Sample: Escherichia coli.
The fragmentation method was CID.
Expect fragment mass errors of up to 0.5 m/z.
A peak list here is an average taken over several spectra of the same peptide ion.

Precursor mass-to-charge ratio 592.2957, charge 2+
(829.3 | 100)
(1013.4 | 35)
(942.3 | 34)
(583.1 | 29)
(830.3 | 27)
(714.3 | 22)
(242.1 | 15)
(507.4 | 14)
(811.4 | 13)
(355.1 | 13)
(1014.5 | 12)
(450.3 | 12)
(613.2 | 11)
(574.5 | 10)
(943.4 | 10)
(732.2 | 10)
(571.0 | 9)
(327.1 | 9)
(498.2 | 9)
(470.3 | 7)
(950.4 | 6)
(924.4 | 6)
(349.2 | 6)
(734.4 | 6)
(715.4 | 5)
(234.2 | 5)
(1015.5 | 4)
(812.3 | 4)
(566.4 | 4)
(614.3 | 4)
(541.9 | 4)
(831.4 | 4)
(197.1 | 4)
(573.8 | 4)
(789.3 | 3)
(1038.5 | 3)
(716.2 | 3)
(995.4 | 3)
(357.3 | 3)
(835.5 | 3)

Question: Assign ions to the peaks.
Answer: 234.2 -> y2+, 349.2 -> y3+, 450.3 -> y4+, 613.2 -> y5+, 714.3 -> y6+, 829.3 -> y7+, 942.3 -> y8+, 1013.4 -> y9+, 507.4 -> y9++, 242.1 -> b3+, 355.1 -> b4+, 470.3 -> b5+, 734.4 -> b7+, 835.5 -> b8+, 950.4 -> b9+, 811.4 -> y7-H2O+, 924.4 -> y8-H2O+, 995.4 -> y9-H2O+, 498.2 -> y9-H2O++, 327.1 -> a4+, 583.1 -> prec-H2O++, 614.3 -> y5+ 13C, 715.4 -> y6+ 13C, 830.3 -> y7+ 13C, 943.4 -> y8+ 13C, 1014.5 -> y9+ 13C

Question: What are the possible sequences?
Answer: GLAIDTYTDSK
Match confidence: confident, 99%

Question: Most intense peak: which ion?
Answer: For m/z 829.3, the assignment is y7+: the last 7 residues (DTYTDSK), charge 1+.

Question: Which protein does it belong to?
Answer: Glucans biosynthesis protein D (mdoD, P40120), residues 198 to 208.